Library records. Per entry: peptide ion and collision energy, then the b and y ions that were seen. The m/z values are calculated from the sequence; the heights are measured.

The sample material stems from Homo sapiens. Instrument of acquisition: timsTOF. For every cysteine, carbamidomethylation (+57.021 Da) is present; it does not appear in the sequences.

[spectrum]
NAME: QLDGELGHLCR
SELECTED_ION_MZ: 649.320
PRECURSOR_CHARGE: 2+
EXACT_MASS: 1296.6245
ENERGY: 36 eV
Product m/z	norm. int.	assignment
448.234	722	y3
543.241	428	b5
585.293	999	y4
642.314	633	y5
755.398	464	y6
884.441	366	y7
941.462	330	y8
1056.489	616	y9
1169.573	705	y10

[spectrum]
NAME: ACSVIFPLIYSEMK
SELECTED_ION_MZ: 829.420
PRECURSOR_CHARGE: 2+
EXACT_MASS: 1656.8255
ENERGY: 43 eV
Product m/z	norm. int.	assignment
319.107	523	b3
418.175	915	b4
494.228	430	y4
657.291	840	y5
678.328	579	b6
770.375	710	y6
775.381	756	b7
980.512	999	y8
1127.581	588	y9
1240.665	616	y10
1251.644	616	b11
1339.733	84	y11
1426.765	523	y12

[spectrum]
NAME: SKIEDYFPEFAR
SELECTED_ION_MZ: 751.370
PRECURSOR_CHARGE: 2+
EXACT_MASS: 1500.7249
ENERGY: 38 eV
Product m/z	norm. int.	assignment
216.134	728	b2
329.218	518	b3
393.224	493	y3
458.261	419	b4
522.267	629	y4
573.288	370	b5
619.320	740	y5
736.351	401	b6
766.388	296	y6
883.420	481	b7
929.452	999	y7
1044.479	635	y8
1109.515	401	b9
1173.521	691	y9
1256.583	148	b10
1286.605	419	y10

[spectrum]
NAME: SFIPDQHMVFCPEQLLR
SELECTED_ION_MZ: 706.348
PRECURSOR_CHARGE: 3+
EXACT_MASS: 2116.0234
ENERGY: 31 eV
Product m/z	norm. int.	assignment
378.224	526	y6++
401.287	263	y3
529.346	289	y4
715.358	670	y11++
755.441	283	y6
779.387	440	y12++
885.427	999	y14++
915.472	322	y7
941.969	440	y15++
1015.503	355	y16++
1062.540	394	y8
1161.609	342	y9

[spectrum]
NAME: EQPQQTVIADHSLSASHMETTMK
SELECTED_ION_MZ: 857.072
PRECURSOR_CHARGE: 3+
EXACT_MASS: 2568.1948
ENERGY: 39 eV
Product m/z	norm. int.	assignment
609.291	999	y5
712.326	275	b6
740.332	984	y6
823.369	767	y15++
879.911	811	y16++
979.969	854	y18++
980.963	782	b18++
1043.998	290	y19++
1045.484	854	b19++
1146.532	130	b21++
1156.554	912	y21++
1322.608	608	y12

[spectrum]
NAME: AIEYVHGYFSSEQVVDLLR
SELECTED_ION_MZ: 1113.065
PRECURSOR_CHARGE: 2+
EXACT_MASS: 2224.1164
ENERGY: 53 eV
Product m/z	norm. int.	assignment
477.234	843	b4
615.382	821	y5
713.362	999	b6
770.383	488	b7
1080.515	289	b9

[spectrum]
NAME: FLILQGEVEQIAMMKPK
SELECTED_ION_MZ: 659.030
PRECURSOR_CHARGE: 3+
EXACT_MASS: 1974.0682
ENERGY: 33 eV
Product m/z	norm. int.	assignment
244.166	323	y2
261.160	253	b2
353.193	259	y6++
372.261	235	y3
374.244	536	b3
473.764	231	y8++
487.328	82	b4
503.301	393	y4
538.286	238	y9++
587.820	231	y10++
615.386	183	b5
634.341	238	y5
652.341	207	y11++
672.408	484	b6
680.852	308	y12++
705.379	682	y6
744.881	999	y13++
801.423	487	y14++
801.451	61	b7
818.463	192	y7
857.965	295	y15++
900.519	195	b8
914.507	259	y16++
914.989	274	b16++
946.521	192	y8
1029.562	37	b9
1075.564	40	y9
1157.620	128	b10
1174.632	207	y10